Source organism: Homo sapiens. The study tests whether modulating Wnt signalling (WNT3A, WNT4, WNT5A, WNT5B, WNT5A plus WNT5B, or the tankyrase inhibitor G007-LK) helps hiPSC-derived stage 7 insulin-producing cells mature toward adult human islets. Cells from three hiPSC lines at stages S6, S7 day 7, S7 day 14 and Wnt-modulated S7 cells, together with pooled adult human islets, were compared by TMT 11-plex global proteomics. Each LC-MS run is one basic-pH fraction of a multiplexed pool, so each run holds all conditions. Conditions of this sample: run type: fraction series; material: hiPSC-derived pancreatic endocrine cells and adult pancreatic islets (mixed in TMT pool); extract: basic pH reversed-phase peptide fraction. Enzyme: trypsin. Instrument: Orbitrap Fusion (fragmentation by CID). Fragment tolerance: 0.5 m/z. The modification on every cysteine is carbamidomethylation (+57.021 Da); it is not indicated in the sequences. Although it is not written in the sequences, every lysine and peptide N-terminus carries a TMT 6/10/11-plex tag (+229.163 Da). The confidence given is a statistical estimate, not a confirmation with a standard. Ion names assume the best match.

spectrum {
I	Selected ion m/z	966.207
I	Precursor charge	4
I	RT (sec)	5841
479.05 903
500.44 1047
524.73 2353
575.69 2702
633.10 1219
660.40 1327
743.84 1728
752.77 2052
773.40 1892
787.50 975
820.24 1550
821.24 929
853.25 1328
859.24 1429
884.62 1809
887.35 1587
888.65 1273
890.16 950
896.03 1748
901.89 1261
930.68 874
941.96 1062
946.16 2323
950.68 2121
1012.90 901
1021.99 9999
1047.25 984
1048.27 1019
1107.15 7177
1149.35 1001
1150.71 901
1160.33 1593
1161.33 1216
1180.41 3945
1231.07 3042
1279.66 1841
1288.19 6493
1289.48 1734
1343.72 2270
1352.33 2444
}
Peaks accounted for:
  1149.35 y7
  884.62 y12^2+
  1180.41 y17^2+
  660.40 b5
  773.40 b6
  887.35 b7
  1047.25 b8
  1160.33 b9
  1048.27 b17^2+
  1161.33 b9 iso1
Best candidate: GGGVCINCLQNTM(ox)GINCETCIDGYYRPHK
Certainty: fairly confident
Mods: oxidation on M13
Explained intensity: 20%
Bonds covered: 8 of 28
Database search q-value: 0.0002
Protein's organism: Homo sapiens
Residues whose order the peaks leave open: G1-C5, Q10-T12, M13-C17, E18-D22, G23-K29